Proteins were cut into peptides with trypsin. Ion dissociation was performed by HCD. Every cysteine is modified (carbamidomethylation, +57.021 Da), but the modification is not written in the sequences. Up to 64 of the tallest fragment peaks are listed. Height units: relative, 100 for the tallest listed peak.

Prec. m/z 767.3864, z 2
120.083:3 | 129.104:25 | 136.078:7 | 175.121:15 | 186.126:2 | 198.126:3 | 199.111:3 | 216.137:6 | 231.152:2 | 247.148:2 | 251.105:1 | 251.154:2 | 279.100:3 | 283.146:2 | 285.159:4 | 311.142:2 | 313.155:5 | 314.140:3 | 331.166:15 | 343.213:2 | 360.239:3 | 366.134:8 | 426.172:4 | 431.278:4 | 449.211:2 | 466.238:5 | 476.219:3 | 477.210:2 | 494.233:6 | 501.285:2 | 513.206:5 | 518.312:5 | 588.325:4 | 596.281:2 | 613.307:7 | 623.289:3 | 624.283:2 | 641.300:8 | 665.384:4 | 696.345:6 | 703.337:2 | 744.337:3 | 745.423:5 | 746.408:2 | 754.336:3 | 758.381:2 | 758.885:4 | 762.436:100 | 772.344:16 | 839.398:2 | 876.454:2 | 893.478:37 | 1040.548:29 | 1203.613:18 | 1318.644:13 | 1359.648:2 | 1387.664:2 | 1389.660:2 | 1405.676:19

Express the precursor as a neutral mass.
First m/z − 1.00728, then × 2: 1532.758 Da.

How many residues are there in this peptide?
Residues: 13.

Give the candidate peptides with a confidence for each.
{"KSDYFMPFSAGKR": 0.99}

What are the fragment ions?
175.121: y1
360.239: y3
431.278: y4
518.312: y5
665.384: y6
762.436: y7
893.478: y8
1040.548: y9
1203.613: y10
1318.644: y11
1405.676: y12
703.337: y12(2+)
216.137: b2
331.166: b3
494.233: b4
641.300: b5
772.344: b6
1359.648: b12
343.213: y3-NH3
501.285: y5-NH3
876.454: y8-NH3
1387.664: y12-H2O
198.126: b2-H2O
199.111: b2-NH3
313.155: b3-H2O
314.140: b3-NH3
476.219: b4-H2O
623.289: b5-H2O
754.336: b6-H2O
466.238: a4
613.307: a5
758.381: p-H2O(2+)
186.126: int. GK
251.105: int. DY-CO
279.100: int. DY
283.146: int. YF-CO
311.142: int. YF
366.134: int. SDY
426.172: int. DYF
513.206: int. SDYF
588.325: int. PFSAGK
120.083: F immonium
136.078: Y immonium
758.885: p-H2O(2+)+i

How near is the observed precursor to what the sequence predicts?
By calculation the m/z is 767.3796, which means an error of +8.9 ppm.